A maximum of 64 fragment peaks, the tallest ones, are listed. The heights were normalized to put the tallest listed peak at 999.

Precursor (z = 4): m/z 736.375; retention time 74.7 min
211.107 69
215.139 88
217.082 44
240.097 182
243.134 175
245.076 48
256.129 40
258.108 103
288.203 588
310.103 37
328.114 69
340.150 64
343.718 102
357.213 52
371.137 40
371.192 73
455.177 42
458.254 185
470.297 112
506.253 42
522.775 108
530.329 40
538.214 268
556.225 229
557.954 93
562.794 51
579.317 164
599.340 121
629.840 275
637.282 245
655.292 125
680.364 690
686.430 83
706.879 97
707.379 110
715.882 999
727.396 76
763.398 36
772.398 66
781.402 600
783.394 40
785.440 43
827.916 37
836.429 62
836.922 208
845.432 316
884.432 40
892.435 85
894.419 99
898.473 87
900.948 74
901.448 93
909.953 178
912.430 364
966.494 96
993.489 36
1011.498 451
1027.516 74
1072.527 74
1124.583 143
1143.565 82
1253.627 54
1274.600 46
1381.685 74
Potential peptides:
- [Gln->pyro-Glu]-QVEDTVKEVLEQMATTLEGGDRIEIR, 0.99
PTMs: cyclisation to pyroglutamate on the N-terminus; Bonds covered: 20 of 25; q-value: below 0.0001; Precursor neutral mass: 2941.471 Da
Peak labels: 288.203 is y2; 530.329 is y4; 686.430 is y5; 343.718 is y5(2+); 458.254 is y8(2+); 522.775 is y9(2+); 579.317 is y10(2+); 629.840 is y11(2+); 680.364 is y12(2+); 715.882 is y13(2+); 781.402 is y14(2+); 845.432 is y15(2+); 909.953 is y16(2+); 966.494 is y17(2+); 763.398 is y20(3+); 211.107 is b2; 340.150 is b3; 455.177 is b4; 556.225 is b5; 655.292 is b6; 783.394 is b7; 912.430 is b8; 1011.498 is b9; 506.253 is b9(2+); 1124.583 is b10; 562.794 is b10(2+); 1253.627 is b11; 1381.685 is b12; 898.473 is y8-NH3; 1027.516 is y9-NH3; 706.879 is y13-H2O(2+); 772.398 is y14-H2O(2+); 836.429 is y15-H2O(2+); 836.922 is y15-NH3(2+); 900.948 is y16-H2O(2+); 901.448 is y16-NH3(2+); 538.214 is b5-H2O; 637.282 is b6-H2O; 894.419 is b8-H2O; 993.489 is b9-H2O; 884.432 is b16-H2O(2+); 215.139 is int(TL); 217.082 is int(DT); 240.097 is int(EQ-H2O); 243.134 is int(LE); 245.076 is int(ED); 258.108 is int(EQ); 357.213 is int(VKE); 371.192 is int(LEQ); 470.297 is int(KEVL); 707.379 is y13-H2O(2+)+i

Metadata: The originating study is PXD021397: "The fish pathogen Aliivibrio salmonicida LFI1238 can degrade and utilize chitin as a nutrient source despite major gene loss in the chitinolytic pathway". The sample comes from Aliivibrio salmonicida LFI1238. The sample: strain: LFI1238; medium: minimal medium with 1% beta-chitin as sole carbon source; time: mid-exponential phase. Proteolysis: trypsin. Fragmentation: HCD; instrument: Q Exactive.